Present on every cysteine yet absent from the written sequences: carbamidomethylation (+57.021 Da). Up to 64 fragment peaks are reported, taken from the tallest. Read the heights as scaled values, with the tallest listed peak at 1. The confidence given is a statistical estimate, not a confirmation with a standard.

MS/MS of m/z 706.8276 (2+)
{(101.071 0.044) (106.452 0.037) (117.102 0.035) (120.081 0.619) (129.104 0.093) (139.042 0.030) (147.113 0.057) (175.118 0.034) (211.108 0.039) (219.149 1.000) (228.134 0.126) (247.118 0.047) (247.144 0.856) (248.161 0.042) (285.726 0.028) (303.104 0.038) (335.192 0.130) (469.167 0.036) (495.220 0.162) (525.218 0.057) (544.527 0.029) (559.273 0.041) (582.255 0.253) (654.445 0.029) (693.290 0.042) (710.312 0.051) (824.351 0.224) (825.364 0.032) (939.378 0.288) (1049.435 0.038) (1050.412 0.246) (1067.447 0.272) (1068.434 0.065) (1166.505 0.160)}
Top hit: VFVQDNQSCSTK
Estimated confidence: 99%
Runners-up: none
Mods: only the fixed ones
Elemental formula: C58H93N17O22S
Matched intensity: 92%
Bond coverage: 10 of 11
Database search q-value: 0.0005
Order taken from the database: V1-F2
Annotation: y1 = 147.113 | y2 = 248.161 | y3 = 335.192 | y4 = 495.220 | y5 = 582.255 | y6 = 710.312 | y7 = 824.351 | y8 = 939.378 | y9 = 1067.447 | y10 = 1166.505 | b2 = 247.144 | y1-18 = 129.104 | y6-17 = 693.290 | y9-18 = 1049.435 | y9-17 = 1050.412 | y9-18^2 = 525.218 | a2 = 219.149 | internal-VQ = 228.134 | imm Q = 101.071 | imm F = 120.081 | y7 M+1 = 825.364 | y9 M+1 = 1068.434

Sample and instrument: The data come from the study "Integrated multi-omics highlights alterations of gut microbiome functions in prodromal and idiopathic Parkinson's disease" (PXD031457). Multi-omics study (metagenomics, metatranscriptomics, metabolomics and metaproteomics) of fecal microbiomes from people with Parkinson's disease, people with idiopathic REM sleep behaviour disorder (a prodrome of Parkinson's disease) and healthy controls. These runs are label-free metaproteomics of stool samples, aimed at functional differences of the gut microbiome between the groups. Conditions of this sample: organism: human gut metagenome; material: feces. Protease for the digest: trypsin. The instrument was Q Exactive HF.